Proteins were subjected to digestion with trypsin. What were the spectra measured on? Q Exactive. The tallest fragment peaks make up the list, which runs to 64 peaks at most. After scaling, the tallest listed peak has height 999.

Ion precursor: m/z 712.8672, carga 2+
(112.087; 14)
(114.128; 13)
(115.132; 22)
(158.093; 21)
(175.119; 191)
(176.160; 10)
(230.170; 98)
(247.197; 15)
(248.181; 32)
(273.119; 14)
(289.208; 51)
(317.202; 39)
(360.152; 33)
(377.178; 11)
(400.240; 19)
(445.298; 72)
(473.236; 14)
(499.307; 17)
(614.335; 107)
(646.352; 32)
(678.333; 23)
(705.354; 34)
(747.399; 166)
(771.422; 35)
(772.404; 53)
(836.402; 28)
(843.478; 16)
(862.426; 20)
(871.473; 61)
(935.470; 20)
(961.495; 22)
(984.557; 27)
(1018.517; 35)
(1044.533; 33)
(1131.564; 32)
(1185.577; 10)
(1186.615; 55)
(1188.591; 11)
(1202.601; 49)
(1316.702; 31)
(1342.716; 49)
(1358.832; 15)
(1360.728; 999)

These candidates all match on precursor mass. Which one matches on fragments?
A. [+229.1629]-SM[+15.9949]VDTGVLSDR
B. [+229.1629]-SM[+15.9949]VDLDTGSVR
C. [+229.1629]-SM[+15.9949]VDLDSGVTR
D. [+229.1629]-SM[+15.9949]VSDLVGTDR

Which one? A, [+229.1629]-SM[+15.9949]VDTGVLSDR.

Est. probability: 99%
Peaks accounted for:
m/z 175.119: y1 +R
m/z 377.178: y3 +SD
m/z 646.352: y6 +GVL
m/z 747.399: y7 +T
m/z 862.426: y8 +D
m/z 961.495: y9 +V
m/z 317.202: b1 +[+229.1629]-S
m/z 678.333: b4 +M[+15.9949]VD
m/z 836.402: b6 +TG
m/z 935.470: b7 +V
m/z 158.093: y1-NH3
m/z 273.119: y2-NH3
m/z 360.152: y3-NH3
m/z 473.236: y4-NH3
m/z 1044.533: y10-CH4SO
m/z 400.240: b2-CH4SO
m/z 499.307: b3-CH4SO
m/z 614.335: b4-CH4SO
m/z 772.404: b6-CH4SO
m/z 871.473: b7-CH4SO
m/z 984.557: b8-CH4SO
m/z 1186.615: b10-CH4SO
m/z 289.208: a1
m/z 112.087: imm(R-NH3)
m/z 230.170: intact tag